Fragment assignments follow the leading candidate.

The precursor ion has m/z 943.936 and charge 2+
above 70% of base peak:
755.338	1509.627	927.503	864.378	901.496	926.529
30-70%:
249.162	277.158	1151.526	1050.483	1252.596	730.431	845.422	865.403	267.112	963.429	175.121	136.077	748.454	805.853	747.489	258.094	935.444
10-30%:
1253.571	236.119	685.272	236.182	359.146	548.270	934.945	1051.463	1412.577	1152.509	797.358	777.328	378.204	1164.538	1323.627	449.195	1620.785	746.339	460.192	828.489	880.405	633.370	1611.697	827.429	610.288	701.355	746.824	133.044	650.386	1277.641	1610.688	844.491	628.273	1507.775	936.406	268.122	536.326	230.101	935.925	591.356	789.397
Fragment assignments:
immonium C(cam) 133.044
immonium Y 136.077
y1 175.121
a2 249.162
int(PC[Carbamidomethyl]) 258.094
b2 277.158
b3 378.204
y3 449.195
int(TPC[Carbamidomethyl]T) 460.192
y4 548.270
y13-H2O 2+ 746.339
y13-NH3 2+ 746.824
y13 2+ 755.338
y6 777.328
y14 2+ 805.853
y7 864.378
y8 963.429
y9 1050.483
y10 1151.526
y12 1412.577
y13 1509.627
y14 1610.688
y14 13C 1611.697
Peptide call: YITPC[Carbamidomethyl]TTSVSNDVC[Carbamidomethyl]NR (prob. 99%)
Formula: C76H123N23O29S2; From protein: GDNF family receptor alpha-1 (GFRA1, P56159); Peptide ends: one end was not made by the enzyme

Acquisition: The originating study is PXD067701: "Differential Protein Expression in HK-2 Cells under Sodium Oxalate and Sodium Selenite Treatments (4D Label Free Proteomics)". Species of origin: Homo sapiens. The sample: strain: HK-2; material: cells. Proteolysis was carried out with trypsin. Instrument and fragmentation method: Q Exactive, HCD.